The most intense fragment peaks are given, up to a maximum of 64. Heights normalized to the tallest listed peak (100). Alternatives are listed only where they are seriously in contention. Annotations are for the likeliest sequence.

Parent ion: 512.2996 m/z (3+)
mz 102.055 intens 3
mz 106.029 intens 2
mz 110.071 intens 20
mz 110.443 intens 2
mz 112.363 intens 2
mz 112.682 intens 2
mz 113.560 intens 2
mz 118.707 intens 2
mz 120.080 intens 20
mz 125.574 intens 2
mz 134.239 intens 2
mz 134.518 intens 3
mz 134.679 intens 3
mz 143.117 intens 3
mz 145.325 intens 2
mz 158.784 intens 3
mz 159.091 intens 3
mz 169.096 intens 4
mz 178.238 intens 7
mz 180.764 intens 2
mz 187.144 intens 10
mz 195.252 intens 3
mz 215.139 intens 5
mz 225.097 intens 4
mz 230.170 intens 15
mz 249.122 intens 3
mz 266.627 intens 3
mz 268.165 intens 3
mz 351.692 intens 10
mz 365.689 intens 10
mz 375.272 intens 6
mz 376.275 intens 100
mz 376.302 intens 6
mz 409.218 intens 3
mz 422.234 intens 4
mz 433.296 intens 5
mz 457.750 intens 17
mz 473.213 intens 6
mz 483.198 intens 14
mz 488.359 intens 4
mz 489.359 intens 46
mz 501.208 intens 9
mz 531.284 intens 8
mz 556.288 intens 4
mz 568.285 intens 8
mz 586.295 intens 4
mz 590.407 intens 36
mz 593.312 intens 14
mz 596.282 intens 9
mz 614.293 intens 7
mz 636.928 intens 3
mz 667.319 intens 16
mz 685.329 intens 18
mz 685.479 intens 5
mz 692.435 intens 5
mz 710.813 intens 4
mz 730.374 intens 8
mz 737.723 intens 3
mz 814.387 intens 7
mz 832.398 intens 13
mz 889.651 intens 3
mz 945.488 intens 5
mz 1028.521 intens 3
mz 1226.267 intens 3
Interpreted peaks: 102.055 = a1, 110.071 = Imm-H, 120.080 = Imm-F, 187.144 = int LT-CO, 215.139 = int LT, 225.097 = int SH, 230.170 = tag ion, 249.122 = a2, 376.275 = y1, 409.218 = int SHIA, 473.213 = a4, 483.198 = b4-H2O, 489.359 = y2, 501.208 = b4, 586.295 = a5, 590.407 = y3, 596.282 = b5-H2O, 614.293 = b5, 667.319 = b6-H2O, 685.329 = b6, 685.479 = y4-H2O, 814.387 = b7-H2O, 832.398 = b7, 945.488 = b8, 1028.521 = b9-H2O
Call: EFSHIAFLTIK(+229.16) (99%)
PTMs: a TMT 6/10/11-plex tag on K11
Chemical formula: C71[13C]4H116N15[15N]O18
Monoisotopic mass: 1533.8758 Da
Share of listed intensity explained: 68%
Bonds covered: 7 of 10
Species: Felis catus
Precursor neutral mass: 1533.877 Da
Residues whose order the peaks leave open: E1-H4

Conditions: This sample is of Felis catus origin. Recorded for this sample: material: kidney medulla. The digesting enzyme was trypsin. MS instrument: Orbitrap Fusion Lumos.